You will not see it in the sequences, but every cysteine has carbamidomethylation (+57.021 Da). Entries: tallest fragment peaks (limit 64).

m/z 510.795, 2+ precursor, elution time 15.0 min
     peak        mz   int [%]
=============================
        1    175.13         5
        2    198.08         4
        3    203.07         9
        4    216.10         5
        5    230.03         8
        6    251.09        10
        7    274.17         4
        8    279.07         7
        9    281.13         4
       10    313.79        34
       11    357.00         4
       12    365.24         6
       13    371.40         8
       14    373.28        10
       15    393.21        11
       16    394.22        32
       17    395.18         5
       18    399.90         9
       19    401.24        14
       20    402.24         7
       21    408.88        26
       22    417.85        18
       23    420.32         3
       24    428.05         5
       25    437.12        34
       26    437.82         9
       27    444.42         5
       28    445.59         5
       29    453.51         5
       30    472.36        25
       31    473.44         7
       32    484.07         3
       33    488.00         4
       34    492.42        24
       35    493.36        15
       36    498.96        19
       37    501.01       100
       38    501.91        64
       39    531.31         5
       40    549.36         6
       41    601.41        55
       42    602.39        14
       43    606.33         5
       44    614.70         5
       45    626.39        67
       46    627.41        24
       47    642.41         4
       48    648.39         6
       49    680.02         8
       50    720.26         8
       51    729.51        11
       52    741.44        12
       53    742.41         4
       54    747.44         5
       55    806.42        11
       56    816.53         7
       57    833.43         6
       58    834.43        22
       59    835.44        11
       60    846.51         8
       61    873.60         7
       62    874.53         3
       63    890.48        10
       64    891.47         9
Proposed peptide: FGSKEVVVR - 99%
Modifications: none | Share of listed intensity explained: 26% | Backbone bonds with an ion: 8 of 8 | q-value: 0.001 | From protein: Phenylalanine--tRNA ligase beta subunit (pheT, P17922) | Protein positions: 280-288 | Taxon: Bacillus subtilis | Measured neutral mass: 1019.575 Da
Fragment matches: y1 = 175.13 | y3 = 373.28 | y7++ = 408.88 | b4 = 420.32 | y8++ = 437.12 | y4 = 472.36 | y4 isotope = 473.44 | b5-H2O = 531.31 | b5 = 549.36 | y5 = 601.41 | y5 isotope = 602.39 | b6 = 648.39 | y6 = 729.51 | b7 = 747.44 | y7 = 816.53 | b8 = 846.51 | y8 = 873.60 | y8 isotope = 874.53

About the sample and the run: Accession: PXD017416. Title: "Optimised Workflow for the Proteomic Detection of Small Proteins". Organism of origin: Bacillus subtilis subsp. subtilis str. 168. Recorded for this sample: strain: 168 trp+; material: cells (intracellular proteins); extract: Arg-C digest; method: LTQ Orbitrap Elite, CID. Precursors were fragmented using CID. Fragment m/z values are accurate only to about 0.5.